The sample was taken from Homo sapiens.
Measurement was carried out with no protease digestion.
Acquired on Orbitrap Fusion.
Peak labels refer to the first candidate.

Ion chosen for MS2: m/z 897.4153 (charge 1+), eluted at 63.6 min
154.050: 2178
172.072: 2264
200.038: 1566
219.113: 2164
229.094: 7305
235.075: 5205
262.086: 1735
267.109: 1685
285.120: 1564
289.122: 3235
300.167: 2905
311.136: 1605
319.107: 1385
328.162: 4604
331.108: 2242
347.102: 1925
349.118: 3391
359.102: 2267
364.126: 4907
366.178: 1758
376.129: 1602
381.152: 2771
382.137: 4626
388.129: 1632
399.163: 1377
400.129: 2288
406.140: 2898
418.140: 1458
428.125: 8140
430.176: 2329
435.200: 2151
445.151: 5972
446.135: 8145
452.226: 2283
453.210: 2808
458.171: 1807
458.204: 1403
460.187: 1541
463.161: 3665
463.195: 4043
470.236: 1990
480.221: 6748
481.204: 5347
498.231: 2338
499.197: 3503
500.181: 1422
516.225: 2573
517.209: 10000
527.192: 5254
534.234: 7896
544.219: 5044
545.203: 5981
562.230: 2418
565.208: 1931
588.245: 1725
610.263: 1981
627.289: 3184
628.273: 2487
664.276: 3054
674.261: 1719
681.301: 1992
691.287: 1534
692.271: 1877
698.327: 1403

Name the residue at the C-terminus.
The residue is valine (V).

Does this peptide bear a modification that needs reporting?
Yes. On the peptide: oxidation on M2.

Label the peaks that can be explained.
235.075: b2
349.118: b3
406.140: b4
463.161: b5
562.230: b6
285.120: b3-CH4SO
388.129: b4-H2O
399.163: b5-CH4SO
445.151: b5-H2O
446.135: b5-NH3
498.231: b6-CH4SO
544.219: b6-H2O
545.203: b6-NH3
691.287: b7-H2O
692.271: b7-NH3
534.234: a6
229.094: NGG internal
319.107: M[Oxidation]NG internal
328.162: NGGV internal
376.129: M[Oxidation]NGG internal

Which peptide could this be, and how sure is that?
SM[Oxidation]NGGVFAV 0.99